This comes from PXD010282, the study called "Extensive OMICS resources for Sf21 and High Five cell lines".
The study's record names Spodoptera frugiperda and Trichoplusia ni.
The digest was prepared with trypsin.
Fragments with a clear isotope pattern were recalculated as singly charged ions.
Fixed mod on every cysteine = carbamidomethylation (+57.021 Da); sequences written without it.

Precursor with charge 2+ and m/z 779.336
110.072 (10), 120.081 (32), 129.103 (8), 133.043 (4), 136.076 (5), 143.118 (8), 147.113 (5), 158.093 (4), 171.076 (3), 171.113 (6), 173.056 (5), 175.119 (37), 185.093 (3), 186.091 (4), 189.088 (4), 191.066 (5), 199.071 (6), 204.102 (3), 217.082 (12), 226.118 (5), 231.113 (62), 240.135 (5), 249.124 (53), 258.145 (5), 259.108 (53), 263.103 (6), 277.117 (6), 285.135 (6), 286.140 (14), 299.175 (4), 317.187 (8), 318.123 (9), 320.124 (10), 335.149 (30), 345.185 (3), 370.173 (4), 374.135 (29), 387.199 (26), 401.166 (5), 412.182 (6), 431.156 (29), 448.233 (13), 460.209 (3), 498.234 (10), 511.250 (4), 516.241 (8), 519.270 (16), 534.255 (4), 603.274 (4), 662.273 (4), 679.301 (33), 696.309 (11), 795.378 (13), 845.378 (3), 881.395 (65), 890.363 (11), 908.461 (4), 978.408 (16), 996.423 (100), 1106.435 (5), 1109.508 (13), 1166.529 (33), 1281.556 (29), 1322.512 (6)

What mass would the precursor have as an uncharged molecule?
With 1.00728 as the proton mass, (m/z − 1.00728) × 2 = 1556.657 Da.

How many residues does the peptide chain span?
13 residues long.

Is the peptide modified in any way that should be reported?
No, none to report.

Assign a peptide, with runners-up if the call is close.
{"EFDGLDTTCAICR": "very strong"}

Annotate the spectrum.
120.081	Imm-F
133.043	Imm-C(cam)
143.118	internal GL-CO
158.093	y1-NH3
171.113	internal GL
173.056	internal DG
175.119	y1
189.088	internal DT-CO
199.071	internal DT-H2O
217.082	internal DT
249.124	a2
259.108	b2-H2O
263.103	internal FD
277.117	b2
286.140	internal DGL
318.123	y2-NH3
320.124	internal FDG
335.149	y2
374.135	b3-H2O
401.166	internal DGLD
431.156	b4-H2O
448.233	y3
519.270	y4
662.273	y5-NH3
679.301	y5
881.395	y7
978.408	y8-H2O
996.423	y8
1109.508	y9
1166.529	y10
1281.556	y11